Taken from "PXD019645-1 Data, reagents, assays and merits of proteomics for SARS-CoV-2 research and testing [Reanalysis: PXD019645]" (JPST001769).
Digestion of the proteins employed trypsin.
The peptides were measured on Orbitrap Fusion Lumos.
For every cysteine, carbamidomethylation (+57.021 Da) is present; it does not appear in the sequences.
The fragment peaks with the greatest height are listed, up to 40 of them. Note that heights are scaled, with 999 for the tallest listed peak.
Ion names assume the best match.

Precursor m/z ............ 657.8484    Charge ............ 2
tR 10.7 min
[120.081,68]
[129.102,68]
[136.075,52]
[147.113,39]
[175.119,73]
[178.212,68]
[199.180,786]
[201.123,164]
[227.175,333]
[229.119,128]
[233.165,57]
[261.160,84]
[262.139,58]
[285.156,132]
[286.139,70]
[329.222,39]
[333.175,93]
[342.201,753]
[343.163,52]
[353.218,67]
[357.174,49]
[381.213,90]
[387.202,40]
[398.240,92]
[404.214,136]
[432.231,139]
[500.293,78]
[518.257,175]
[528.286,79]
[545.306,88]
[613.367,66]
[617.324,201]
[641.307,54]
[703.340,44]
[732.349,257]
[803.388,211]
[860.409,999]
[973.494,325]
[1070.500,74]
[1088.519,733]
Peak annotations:
y1-H2O: 129.10
y1: 147.11
a2: 199.18
int LD-CO: 201.12
b2: 227.18
int LD: 229.12
y2: 262.14
int VNA: 285.16
int DLG: 286.14
y3: 333.18
b3: 342.20
int GADV: 343.16
int DLGA: 357.17
y4: 404.21
y5: 518.26
y6: 617.32
y7: 732.35
y8: 803.39
y9: 860.41
y10: 973.49
y11-H2O: 1070.50
y11: 1088.52
Best hit: LLDLGADVNAADK [firm, 99%]
Modifications: none
Calculated mass: 1313.6827 Da
Error: -0.3 ppm
Intensity explained: 82%
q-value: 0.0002
Stretches of unproven order: none